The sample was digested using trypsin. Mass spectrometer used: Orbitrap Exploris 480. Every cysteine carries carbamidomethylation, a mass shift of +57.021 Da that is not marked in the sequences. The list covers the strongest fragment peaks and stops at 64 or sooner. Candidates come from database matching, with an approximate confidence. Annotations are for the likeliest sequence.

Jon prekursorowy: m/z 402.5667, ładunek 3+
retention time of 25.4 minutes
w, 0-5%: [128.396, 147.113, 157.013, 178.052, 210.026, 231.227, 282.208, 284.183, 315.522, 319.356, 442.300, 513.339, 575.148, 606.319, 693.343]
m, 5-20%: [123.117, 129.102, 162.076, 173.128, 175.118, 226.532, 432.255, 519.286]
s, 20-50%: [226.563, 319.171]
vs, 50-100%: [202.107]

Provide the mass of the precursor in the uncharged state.
Taking the proton mass 1.00728 off the m/z and then multiplying by 3 gives 1204.678 Da.

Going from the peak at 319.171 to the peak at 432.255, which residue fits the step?
The residue mass of leucine or isoleucine (L/I) is 113.084, which matches the gap of 113.084.

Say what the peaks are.
175.118 (y1), 319.171 (y3), 432.255 (y4), 519.286 (y5), 606.319 (y6), 442.300 (b4), 513.339 (b5)

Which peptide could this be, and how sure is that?
* KISIASSSIGSR, firm

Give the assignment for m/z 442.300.
Ion b4 is the peak at m/z 442.300: the first 4 residues (KISI), charge 1+.

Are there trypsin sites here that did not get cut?
1 missed, following K1.

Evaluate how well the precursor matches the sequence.
Computed m/z 402.5665, giving +0.6 ppm error.

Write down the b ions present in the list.
b4 and b5.